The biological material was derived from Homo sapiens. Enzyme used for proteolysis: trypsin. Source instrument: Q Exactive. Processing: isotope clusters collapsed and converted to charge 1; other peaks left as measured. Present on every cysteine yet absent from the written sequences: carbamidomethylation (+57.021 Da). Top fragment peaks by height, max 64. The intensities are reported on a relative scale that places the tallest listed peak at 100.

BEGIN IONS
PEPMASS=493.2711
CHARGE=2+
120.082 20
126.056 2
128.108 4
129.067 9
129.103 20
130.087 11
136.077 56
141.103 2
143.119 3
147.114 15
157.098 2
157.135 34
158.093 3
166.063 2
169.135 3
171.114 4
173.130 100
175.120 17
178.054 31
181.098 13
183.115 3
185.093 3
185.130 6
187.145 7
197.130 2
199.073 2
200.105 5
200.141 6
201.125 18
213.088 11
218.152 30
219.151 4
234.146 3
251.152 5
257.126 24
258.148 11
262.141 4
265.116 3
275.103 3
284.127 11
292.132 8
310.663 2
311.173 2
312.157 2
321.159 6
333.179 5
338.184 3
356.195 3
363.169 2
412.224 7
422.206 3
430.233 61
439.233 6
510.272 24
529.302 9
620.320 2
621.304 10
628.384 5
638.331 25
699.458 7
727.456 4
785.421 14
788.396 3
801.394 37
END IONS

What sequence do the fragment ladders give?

The 2+ precursor at m/z 493.2711 corresponds to a neutral mass of 984.528 Da.

y series read C-terminus first; origin at water plus a proton (19.018):
y1 147.114: +128.096 = K
y2 218.152: +71.038 = A
y3 333.179: +115.027 = D
y4 430.233: +97.054 = P
y5 529.302: +99.069 = V
y 785.421: +256.119 = perhaps Q + Q
How far from the last y ion to MH+? 200.11 = possibly L/I + S, or T + V (order not shown)

The b series is read from the N-terminus and starts from a proton (1.007):
b2 201.125: +200.118 = possibly L/I + S, or T + V (order not shown)
b3 258.148: +57.023 = G

From b 258.148, y 529.302 and the neutral mass: 199.09 = possibly A + Q (order not shown)

Combined: <gap 200.118>G<gap 199.09>VPDAK. These steps give only the mass of each gap.

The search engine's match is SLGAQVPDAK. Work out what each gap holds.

SL weighs 200.116, for the gap of 200.118.
AQ weighs 199.096, for the gap of 199.09.
Its calculated mass is 984.524 Da, and the precursor gives 984.528.

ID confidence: 99%
Fragment annotation:
| m/z | ion |
|---|---|
| 173.130 | a(2)+ |
| 430.233 | y(4)+ |
| 218.152 | y(2)+ |
| 257.126 | int GAQ |
| 129.103 | y(1)-H2O+ |
| 201.125 | b(2)+ |
| 147.114 | y(1)+ |
| 785.421 | y(8)+ |
| 284.127 | int PDA |
| 130.087 | y(1)-NH3+ |
| 258.148 | b(3)+ |
| 529.302 | y(5)+ |
| 412.224 | y(4)-H2O+ |
| 439.233 | b(5)-H2O+ |
| 200.141 | y(2)-H2O+ |
| 333.179 | y(3)+ |
| 183.115 | b(2)-H2O+ |
| 356.195 | int GAQV |
| 312.157 | int VPD |
| 311.173 | b(4)-H2O+ |